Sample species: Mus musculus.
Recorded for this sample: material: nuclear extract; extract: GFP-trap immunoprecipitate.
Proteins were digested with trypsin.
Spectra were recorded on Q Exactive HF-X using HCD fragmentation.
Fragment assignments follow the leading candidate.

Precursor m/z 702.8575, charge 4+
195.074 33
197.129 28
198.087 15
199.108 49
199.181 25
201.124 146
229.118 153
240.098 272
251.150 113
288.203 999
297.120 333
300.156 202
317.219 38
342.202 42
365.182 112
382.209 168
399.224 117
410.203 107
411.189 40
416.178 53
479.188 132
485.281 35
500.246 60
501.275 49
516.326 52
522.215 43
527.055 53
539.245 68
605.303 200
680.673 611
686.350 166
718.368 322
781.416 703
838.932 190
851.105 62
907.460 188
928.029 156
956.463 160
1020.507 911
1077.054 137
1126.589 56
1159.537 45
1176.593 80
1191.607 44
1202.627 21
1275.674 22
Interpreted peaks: 516.326 (y4), 781.416 (y12++), 838.932 (y13++ +D), 907.460 (y14++ +H), 605.303 (y14+++), 1020.507 (y16++ +PE), 680.673 (y16+++), 1077.054 (y17++ +L), 718.368 (y17+++), 1126.589 (y18++ +V), 851.105 (y21+++ +GLE), 240.098 (b2-H2O), 297.120 (b3-H2O), 410.203 (b4-H2O), 411.189 (b4-NH3), 539.245 (b5-H2O), 201.124 (int. EV-CO), 229.118 (int. EV), 300.156 (int. GLE), 342.202 (int. LEV), 399.224 (int. GLEV), 479.188 (int. PEHD)
First choice: EQGLEVLPEHDPIRDQSWYVNRK - strong, 90%
Precursor error: +0.6 ppm
Bond coverage: 8 of 22
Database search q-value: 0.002
Source protein: Probable JmjC domain-containing histone demethylation protein 2C (Jmjd1c, Q69ZK6)
Position in protein: 2222-2244
Organism: Mus musculus
Order not shown by the fragments: E1-Q2, G3-E5, P8-E9, P12-Y19, V20-K23